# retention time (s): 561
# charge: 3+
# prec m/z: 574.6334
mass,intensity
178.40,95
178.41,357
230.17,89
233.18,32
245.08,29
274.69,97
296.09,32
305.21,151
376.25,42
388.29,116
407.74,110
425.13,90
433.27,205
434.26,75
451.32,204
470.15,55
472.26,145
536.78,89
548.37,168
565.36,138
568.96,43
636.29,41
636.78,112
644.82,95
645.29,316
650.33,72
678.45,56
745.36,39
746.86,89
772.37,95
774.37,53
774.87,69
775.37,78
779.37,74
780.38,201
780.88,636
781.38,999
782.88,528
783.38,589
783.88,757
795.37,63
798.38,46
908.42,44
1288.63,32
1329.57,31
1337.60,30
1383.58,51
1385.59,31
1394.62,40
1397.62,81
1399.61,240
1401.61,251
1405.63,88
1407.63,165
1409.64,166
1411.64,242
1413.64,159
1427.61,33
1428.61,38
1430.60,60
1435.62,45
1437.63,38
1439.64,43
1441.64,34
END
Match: not identified
Measured neutral mass: 1720.878 Da

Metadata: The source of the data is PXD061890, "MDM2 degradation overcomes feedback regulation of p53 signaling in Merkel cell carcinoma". Organism: Homo sapiens. Digested with trypsin. Run on Orbitrap Fusion Lumos, fragmented with HCD.